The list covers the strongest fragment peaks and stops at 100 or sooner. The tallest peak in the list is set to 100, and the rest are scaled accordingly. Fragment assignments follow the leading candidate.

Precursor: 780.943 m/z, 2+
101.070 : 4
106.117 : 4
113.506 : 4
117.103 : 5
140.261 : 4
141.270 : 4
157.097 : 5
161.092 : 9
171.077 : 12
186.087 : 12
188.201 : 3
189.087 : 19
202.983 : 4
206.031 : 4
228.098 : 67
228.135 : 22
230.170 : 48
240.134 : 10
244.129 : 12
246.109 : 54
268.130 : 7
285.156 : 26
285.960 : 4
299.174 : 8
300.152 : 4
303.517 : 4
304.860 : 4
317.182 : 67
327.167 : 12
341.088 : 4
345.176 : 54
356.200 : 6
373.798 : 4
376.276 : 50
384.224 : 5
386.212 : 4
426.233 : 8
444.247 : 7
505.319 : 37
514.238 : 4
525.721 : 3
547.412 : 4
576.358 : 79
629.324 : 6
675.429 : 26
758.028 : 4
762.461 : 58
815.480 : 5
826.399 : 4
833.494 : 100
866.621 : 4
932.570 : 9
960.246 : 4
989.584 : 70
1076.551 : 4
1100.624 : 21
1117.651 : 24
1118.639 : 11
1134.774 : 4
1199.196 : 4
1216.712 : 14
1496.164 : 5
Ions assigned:
- y1, 376.276
- y2, 505.319
- y3, 576.358
- y4, 675.429
- y5, 762.461
- y6, 833.494
- y7, 932.570
- y8, 989.584
- y9, 1117.651
- y10, 1216.712
- b2, 189.087
- b3, 246.109
- b4, 345.176
- b5, 444.247
- b7, 629.324
- y6-H2O, 815.480
- y9-NH3, 1100.624
- b2-H2O, 171.077
- b3-H2O, 228.098
- b4-H2O, 327.167
- b5-H2O, 426.233
- a2, 161.092
- a4, 317.182
- internal-GV, 157.097
- internal-QG, 186.087
- internal-VQ, 228.135
- internal-SGV, 244.129
- internal-VQG, 285.156
- internal-GVVQ, 384.224
- imm Q, 101.070
- whole tag, 230.170
Best hit: TSGVVQGVASVAEK(tmt) - 0.99
Monoisotopic mass: 1559.8722 Da; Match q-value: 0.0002; Source protein: Beta-synuclein (Sncb, Q91ZZ3); Location: 44-57; Taxon: Mus musculus; Stretches of unproven order: T1-S2

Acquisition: Sample: Mus musculus. Recorded for this sample: material: brain myelin; mixed conditions: wild type and FA2H knockout at 6, 13 and 17 months. Peptides were generated by digestion with trypsin. Spectra were acquired on LTQ Orbitrap Velos. These are deconvoluted peaks, so an ion of higher charge, the precursor included, can appear at its 1+ m/z.